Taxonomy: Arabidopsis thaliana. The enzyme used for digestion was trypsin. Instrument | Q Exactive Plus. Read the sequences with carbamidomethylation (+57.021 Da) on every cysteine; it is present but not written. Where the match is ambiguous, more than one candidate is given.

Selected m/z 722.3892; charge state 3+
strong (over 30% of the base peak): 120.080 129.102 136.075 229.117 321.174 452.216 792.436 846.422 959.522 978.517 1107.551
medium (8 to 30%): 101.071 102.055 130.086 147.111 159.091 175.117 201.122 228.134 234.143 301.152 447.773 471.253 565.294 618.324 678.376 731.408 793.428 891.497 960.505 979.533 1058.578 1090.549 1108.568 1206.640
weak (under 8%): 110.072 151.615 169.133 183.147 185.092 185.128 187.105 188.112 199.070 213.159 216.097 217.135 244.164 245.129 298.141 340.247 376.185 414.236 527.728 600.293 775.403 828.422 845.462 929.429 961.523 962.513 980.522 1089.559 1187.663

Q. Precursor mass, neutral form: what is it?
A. 2164.146 Da. Working: subtract the proton mass 1.00728 from the m/z, then multiply by 3.

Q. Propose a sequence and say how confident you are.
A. KNEVFLDIVESVNLLMSSK - almost certain, 99%

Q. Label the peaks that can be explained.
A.
imm(E): 102.06
imm(F): 120.08
y1-18: 129.10
y1-17: 130.09
y1: 147.11
internal SV: 187.11
internal EV-28: 201.12
internal IV: 213.16
internal LM-28: 217.14
internal NL: 228.13
internal EV: 229.12
y2: 234.14
internal LM: 245.13
b5-17^2: 301.15
y3: 321.17
internal EVF: 376.19
y4: 452.22
b4: 471.25
y5: 565.29
b5: 618.32
y6: 678.38
b6: 731.41
y7-17: 775.40
y7: 792.44
b7-18: 828.42
b7: 846.42
y8: 891.50
b8: 959.52
y9-18: 960.51
y9: 978.52
b9: 1058.58
y10-18: 1089.56
y10-17: 1090.55
y10: 1107.55
y11: 1206.64

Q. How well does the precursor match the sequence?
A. Theory gives m/z 722.3889; the error is then +0.4 ppm.